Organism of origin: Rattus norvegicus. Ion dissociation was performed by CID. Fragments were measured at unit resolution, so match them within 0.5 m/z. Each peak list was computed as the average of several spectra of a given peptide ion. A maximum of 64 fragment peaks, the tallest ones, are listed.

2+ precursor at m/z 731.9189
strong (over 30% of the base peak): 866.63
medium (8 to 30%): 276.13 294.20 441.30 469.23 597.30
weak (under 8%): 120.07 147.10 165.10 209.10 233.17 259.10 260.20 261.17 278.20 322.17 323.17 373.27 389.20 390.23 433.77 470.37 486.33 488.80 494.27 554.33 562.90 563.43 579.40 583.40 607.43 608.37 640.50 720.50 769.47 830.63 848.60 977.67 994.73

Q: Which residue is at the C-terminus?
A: Residue: lysine (K).

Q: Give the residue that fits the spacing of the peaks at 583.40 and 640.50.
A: The observed gap, 57.10, agrees with the residue mass of glycine (G), 57.02.

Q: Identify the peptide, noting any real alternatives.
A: Q[-17.0265]PIFQPEGPIILK (very strong)

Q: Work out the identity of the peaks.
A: y8 (866.63) | a4 (441.30) | b4 (469.23) | a3 (294.20) | b5 (597.30) | y4 (486.33) | y1 (147.10) | Imm-F (120.07) | y6 (640.50) | b3 (322.17) | y9 (994.73) | y2 (260.20) | y9-H2O 2+ (488.80) | y8-H2O (848.60) | b4 isotope (470.37) | y5 (583.40) | y3 (373.27) | b2 (209.10)

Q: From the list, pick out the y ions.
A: y1, y2, y3, y4, y5, y6, y8 and y9.

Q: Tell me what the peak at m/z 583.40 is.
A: That's y5 at m/z 583.40, in other words the last 5 residues (PIILK), charge 1+.

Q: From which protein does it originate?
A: Cytochrome P450 3A18 (Cyp3a18, Q64581), residues 480 to 492.